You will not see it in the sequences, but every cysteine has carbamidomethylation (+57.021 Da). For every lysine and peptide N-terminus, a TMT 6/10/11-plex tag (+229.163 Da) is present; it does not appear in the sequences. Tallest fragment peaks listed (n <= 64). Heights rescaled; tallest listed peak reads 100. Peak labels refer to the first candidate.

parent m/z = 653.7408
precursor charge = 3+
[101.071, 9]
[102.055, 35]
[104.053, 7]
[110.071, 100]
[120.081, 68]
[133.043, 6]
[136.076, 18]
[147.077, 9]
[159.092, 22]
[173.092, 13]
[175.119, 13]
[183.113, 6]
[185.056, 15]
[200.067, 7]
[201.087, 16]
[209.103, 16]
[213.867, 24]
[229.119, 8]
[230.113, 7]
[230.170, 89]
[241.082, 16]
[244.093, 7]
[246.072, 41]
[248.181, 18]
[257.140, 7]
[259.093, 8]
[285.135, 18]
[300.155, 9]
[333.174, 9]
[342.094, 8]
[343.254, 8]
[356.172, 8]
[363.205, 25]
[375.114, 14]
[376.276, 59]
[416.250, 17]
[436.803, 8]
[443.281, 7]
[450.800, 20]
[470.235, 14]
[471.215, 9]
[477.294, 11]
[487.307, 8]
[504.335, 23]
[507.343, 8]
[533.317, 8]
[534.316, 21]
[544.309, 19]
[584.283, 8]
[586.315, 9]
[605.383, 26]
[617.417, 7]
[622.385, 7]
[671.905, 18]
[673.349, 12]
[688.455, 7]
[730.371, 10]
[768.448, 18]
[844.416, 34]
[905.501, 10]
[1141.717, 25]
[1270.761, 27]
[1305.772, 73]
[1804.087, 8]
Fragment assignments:
m/z 230.170: intact tag
m/z 376.276: y1
m/z 102.055: imm(E)
m/z 504.335: y2
m/z 450.800: b4(2+)
m/z 671.905: b8(2+)
m/z 101.071: imm(Q)
m/z 487.307: y2-NH3
m/z 507.343: b5(2+)
m/z 688.455: y4
m/z 617.417: y3
Suggested sequence: KLAELEEALQK
Estimated confidence: probable
Modified residues: only the fixed ones
Monoisotopic mass: 1958.2021 Da
Error: -0.8 ppm
Backbone bonds with an ion: 6 of 10
Protein: Keratin, type II cytoskeletal 5 (KRT5, P13647)
Protein's organism: Homo sapiens
Neutral mass: 1958.201 Da
Specificity: one end was not made by the enzyme
Order not fixed by the main ion series: K1-E4

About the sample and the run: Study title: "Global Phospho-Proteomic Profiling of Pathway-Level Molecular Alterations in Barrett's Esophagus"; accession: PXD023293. The sample is from Homo sapiens. Sample details: material: esophageal biopsy; multiplexed: Barrett's esophagus, paired adjacent normal and non-Barrett's control biopsies. Proteolytic enzyme: trypsin. Tandem mass spectra were obtained on Q Exactive HF-X. Note that fragments of known charge are reported as if singly charged.